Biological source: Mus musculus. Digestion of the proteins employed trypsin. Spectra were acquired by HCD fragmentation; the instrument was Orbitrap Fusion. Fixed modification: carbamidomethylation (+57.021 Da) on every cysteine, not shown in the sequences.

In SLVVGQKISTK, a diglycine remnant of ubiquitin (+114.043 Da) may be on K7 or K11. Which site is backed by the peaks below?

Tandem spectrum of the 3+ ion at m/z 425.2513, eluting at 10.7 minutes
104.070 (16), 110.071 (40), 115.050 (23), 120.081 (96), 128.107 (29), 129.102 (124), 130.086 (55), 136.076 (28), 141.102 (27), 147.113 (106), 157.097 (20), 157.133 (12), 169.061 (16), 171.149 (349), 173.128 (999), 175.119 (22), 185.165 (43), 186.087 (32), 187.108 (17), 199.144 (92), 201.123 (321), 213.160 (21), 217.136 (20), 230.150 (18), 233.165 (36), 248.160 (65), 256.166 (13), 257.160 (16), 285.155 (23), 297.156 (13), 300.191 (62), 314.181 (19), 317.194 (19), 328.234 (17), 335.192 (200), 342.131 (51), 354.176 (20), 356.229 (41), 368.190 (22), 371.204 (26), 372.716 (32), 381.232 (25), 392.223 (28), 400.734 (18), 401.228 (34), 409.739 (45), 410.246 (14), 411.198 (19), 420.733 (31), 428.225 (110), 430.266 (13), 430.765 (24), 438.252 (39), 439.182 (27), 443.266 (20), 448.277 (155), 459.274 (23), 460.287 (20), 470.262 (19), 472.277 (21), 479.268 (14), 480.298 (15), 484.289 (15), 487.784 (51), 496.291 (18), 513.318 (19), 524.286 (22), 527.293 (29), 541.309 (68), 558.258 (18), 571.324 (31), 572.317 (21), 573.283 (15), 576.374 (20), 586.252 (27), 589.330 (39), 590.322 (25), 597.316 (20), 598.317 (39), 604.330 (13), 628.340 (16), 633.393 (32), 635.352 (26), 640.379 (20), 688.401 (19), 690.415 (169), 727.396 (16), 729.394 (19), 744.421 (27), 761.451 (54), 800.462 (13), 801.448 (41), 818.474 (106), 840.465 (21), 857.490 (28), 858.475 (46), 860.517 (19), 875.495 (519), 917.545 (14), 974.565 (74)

When tested against y1 at 147.113, y3 at 335.192 and y4 at 448.277, the placement at K7 holds and the placement at K11 does not. The site is K7, and the peptide is written SLVVGQK[GG]ISTK.

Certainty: fairly confident
Annotation: 129.102 (y1-H2O) | 130.086 (y1-NH3) | 147.113 (y1) | 157.097 (int. VG) | 171.149 (int. VV-CO) | 173.128 (a2) | 185.165 (int. LV-CO) | 186.087 (int. GQ) | 199.144 (int. VV) | 201.123 (b2) | 213.160 (int. LV) | 230.150 (y2-H2O) | 248.160 (y2) | 256.166 (int. VVG) | 285.155 (int. VGQ) | 300.191 (b3) | 328.234 (int. K[GG]I-CO) | 335.192 (y3) | 356.229 (int. K[GG]I) | 371.204 (int. QK[GG]) | 400.734 (y6-H2O^2) | 401.228 (y6-NH3^2) | 409.739 (y6^2) | 428.225 (int. GQK[GG]) | 430.266 (y4-H2O) | 438.252 (y7^2) | 448.277 (y4) | 479.268 (y8-NH3^2) | 484.289 (int. QK[GG]I) | 487.784 (y8^2) | 527.293 (int. VGQK[GG]) | 541.309 (int. GQK[GG]I) | 571.324 (int. QK[GG]IS) | 690.415 (y5) | 800.462 (y6-H2O) | 801.448 (y6-NH3) | 818.474 (y6) | 857.490 (y7-H2O) | 858.475 (y7-NH3) | 875.495 (y7) | 974.565 (y8)